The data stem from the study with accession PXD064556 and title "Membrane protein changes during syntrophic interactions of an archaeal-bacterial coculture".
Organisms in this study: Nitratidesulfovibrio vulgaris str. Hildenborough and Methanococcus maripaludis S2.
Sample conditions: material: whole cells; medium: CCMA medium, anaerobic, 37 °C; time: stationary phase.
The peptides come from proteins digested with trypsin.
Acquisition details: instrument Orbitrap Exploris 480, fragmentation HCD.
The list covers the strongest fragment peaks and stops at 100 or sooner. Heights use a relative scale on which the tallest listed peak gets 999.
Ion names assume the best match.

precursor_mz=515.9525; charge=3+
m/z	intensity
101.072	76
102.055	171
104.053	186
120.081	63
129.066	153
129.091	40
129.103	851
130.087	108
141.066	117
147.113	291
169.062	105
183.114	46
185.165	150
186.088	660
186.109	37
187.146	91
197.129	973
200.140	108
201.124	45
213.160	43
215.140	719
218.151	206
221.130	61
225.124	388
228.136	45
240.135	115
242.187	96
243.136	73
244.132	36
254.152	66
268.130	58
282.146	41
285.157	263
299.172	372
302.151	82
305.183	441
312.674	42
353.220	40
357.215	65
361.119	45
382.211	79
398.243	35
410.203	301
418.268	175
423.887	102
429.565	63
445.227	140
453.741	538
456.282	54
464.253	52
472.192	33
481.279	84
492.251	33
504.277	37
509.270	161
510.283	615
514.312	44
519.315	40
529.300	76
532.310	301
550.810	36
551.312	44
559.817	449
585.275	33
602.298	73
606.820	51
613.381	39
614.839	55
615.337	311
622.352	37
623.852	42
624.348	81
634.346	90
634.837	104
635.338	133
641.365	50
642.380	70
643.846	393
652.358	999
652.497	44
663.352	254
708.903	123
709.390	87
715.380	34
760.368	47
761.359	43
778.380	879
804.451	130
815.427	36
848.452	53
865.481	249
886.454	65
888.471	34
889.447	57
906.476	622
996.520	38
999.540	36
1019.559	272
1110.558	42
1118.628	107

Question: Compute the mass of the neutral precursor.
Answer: Mass (neutral) 1544.836 Da, computed as (m/z − 1.00728) × 3.

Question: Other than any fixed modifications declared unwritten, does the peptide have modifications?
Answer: Negative.

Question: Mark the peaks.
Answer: 147.11: y1, 218.15: y2, 305.18: y3, 418.27: y4, 532.31: y5, 663.35: y6, 778.38: y7, 906.48: y8, 453.74: y8++, 1019.56: y9, 510.28: y9++, 1118.63: y10, 559.82: y10++, 623.85: y11++, 652.36: y12++, 708.90: y13++, 243.14: b2, 129.10: y1-H2O, 130.09: y1-NH3, 200.14: y2-H2O, 201.12: y2-NH3, 760.37: y7-H2O, 761.36: y7-NH3, 888.47: y8-H2O, 889.45: y8-NH3, 445.23: y8-NH3++, 550.81: y10-H2O++, 614.84: y11-H2O++, 615.34: y11-NH3++, 643.85: y12-NH3++, 225.12: b2-H2O, 282.15: b3-H2O, 410.20: b4-H2O, 509.27: b5-H2O, 622.35: b6-H2O, 865.48: b8-H2O, 996.52: b9-H2O, 1110.56: b10-H2O, 102.06: a1, 215.14: a2, 185.17: internal VL-CO, 186.09: internal GQ, 213.16: internal VL, 228.14: internal QV, 242.19: internal LK, 244.13: internal KD, 285.16: internal GQV, 299.17: internal LGQ, 357.22: internal LKD, 361.12: internal DMN, 398.24: internal LGQV, 456.28: internal VLKD, 101.07: immonium Q, 104.05: immonium M, 551.31: y10-H2O++ isotope

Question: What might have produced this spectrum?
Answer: ELGQVLKDMNISAK, probability 0.99

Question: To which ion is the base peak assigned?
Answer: The annotation at m/z 652.358 is y12++, which stands for the last 12 residues (GQVLKDMNISAK), charge 2+.

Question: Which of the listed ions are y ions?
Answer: y1, y2, y3, y4, y5, y6, y7, y8, y9, y10, y11, y12 and y13.

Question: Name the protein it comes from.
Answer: Translation initiation factor IF-2 (infB, Q72ER1, Nitratidesulfovibrio vulgaris), residues 21 to 34.